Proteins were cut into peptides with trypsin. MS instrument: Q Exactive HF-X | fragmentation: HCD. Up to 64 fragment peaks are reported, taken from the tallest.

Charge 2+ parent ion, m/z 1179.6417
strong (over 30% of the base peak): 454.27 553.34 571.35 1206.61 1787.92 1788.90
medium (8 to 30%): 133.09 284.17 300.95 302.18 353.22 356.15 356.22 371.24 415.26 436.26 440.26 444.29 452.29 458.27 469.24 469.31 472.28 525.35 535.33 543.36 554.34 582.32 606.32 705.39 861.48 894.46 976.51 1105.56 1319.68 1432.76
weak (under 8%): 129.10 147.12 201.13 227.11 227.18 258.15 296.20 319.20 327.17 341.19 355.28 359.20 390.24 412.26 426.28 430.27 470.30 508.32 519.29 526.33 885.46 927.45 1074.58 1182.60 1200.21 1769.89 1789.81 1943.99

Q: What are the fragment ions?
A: 147.12 -> y1+, 319.20 -> y3+, 390.24 -> y4+, 519.29 -> y5+, 606.32 -> y6+, 705.39 -> y7+, 861.48 -> y9+, 976.51 -> y10+, 1105.56 -> y11+, 1206.61 -> y12+, 1319.68 -> y13+, 1432.76 -> y14+, 1787.92 -> y17+, 894.46 -> y17++, 302.18 -> b3+, 415.26 -> b4+, 472.28 -> b5+, 571.35 -> b6+, 129.10 -> y1-H2O+, 201.13 -> y2-NH3+, 1769.89 -> y17-H2O+, 885.46 -> y17-H2O++, 284.17 -> b3-H2O+, 454.27 -> b5-H2O+, 553.34 -> b6-H2O+, 444.29 -> a5+, 543.36 -> a6+, 227.11 -> internal-PE, 227.18 -> internal-LL, 356.15 -> internal-PEE, 356.22 -> internal-ELL, 371.24 -> internal-SLLG, 469.24 -> internal-PEEL, 582.32 -> internal-PEELL

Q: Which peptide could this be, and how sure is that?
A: TSLLGVPEELLTEN(deam)GVVSEATAK
Probability: 0.99
Runners-up: nothing close